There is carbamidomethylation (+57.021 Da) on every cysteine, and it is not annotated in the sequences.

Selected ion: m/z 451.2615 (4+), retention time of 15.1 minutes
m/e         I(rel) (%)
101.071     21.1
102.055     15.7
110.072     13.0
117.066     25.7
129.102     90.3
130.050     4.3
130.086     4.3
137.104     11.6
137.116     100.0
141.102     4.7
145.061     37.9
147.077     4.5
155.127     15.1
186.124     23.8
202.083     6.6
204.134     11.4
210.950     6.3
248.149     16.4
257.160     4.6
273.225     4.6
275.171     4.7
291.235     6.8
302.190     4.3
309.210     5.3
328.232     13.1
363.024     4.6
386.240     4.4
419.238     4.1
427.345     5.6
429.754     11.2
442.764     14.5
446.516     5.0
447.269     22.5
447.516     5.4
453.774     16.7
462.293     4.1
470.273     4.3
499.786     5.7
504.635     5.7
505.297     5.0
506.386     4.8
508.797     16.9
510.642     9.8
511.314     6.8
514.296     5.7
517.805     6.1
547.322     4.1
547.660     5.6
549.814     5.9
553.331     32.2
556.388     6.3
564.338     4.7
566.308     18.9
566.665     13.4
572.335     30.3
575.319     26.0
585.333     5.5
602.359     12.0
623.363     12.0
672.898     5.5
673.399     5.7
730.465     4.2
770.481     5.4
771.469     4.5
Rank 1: SGGAGKVTKSAQKAQKAGK
Match confidence: 0.99
Other contenders: none
Formula: C75H136N26O25
Theoretical neutral mass: 1801.0170 Da
Matched intensity: 48%
Bond coverage: 12 of 18
Protein match: Elongation factor 1-alpha 2 (EEF1A2, Q05639)
Protein positions: 445-463
Organism: Homo sapiens
Residues whose order the peaks leave open: G5-K6, T8-K9, S10-A11, A14-K16, G18-K19
Fragment matches: y1-18 129.102, b2 145.061, y17^3 553.331, y18^3 572.335, a2 117.066, y2-18 186.124, imm. Q 101.071, y10^2 508.797, y6 602.359, y12^2 623.363, y2 204.134, y8^2 429.754, y15^3 510.642, b3 202.083, y13^2 isotope 673.399, y5-17 514.296, y10-18^2 499.786, y6-17 585.333, y13^2 672.898, y11-17^2 564.338, y3 275.171, y3-18 257.160, y4-17 386.240, y1-17 130.086, y7 730.465

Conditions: The sample is from Homo sapiens. Sample details: strain: MCF-7; material: cell lysate; method: SILAC, Q Exactive; silac pair: MCF-7 vs MCF-7 control. Enzyme used for proteolysis: trypsin. Fragment ions were generated by HCD.